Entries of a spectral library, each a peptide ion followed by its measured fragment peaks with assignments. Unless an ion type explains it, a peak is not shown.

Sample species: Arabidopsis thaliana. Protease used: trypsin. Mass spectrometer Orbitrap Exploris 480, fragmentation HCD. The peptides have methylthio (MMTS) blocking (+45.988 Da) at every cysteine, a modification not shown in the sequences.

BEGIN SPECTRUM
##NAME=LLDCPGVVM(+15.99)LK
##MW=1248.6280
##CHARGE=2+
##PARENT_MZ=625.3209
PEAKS
<199.181, 100.0> = a2
<227.176, 37.8> = b2
<254.150, 7.6> = internal PGV
<342.203, 46.8> = b3
<343.236, 8.8> = y3-CH4SO
<353.219, 6.2> = internal PGVV
<380.227, 20.8> = y7^2
<407.234, 20.6> = y3
<442.304, 10.1> = y4-CH4SO
<500.255, 7.6> = internal PGVVM(+15.99)
<506.302, 16.4> = y4
<598.395, 5.7> = y6-CH4SO
<605.373, 4.8> = y5
<613.341, 5.5> = internal PGVVM(+15.99)L
<662.392, 13.3> = y6
<695.447, 39.6> = y7-CH4SO
<759.445, 68.3> = y7
<844.444, 15.0> = y8-CH4SO
<908.442, 21.6> = y8
<959.473, 37.0> = y9-CH4SO
<1023.470, 40.1> = y9
<1072.557, 6.5> = y10-CH4SO
<1136.555, 8.1> = y10
END SPECTRUM
Match confidence: 99%

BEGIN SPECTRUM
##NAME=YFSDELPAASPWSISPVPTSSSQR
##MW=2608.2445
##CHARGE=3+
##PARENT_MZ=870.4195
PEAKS
<136.076, 28.1> = imm. Y
<159.076, 7.5> = internal AS
<173.130, 6.2> = internal SI-CO
<175.120, 6.9> = y1
<201.124, 11.8> = internal SI
<256.146, 10.8> = internal PW-CO
<283.145, 15.4> = a2
<284.141, 12.0> = internal PW
<288.156, 4.8> = internal SIS
<311.139, 8.0> = b2
<353.162, 6.2> = internal SPW-H2O
<371.174, 8.6> = internal SPW
<381.692, 18.4> = y7^2
<564.275, 6.1> = y5
<642.242, 6.5> = b5
<665.322, 8.3> = y6
<727.336, 6.4> = a6
<755.333, 9.4> = b6
<762.376, 88.4> = y7
<861.446, 10.1> = y8
<862.444, 10.1> = y8+i
<927.979, 6.6> = y18^2
<958.497, 100.0> = y9
<1045.530, 62.5> = y10
<1063.481, 10.6> = b10-H2O
<1081.496, 11.1> = b10
<1158.610, 10.7> = y11
<1245.650, 13.3> = y12
END SPECTRUM
Match confidence: 99%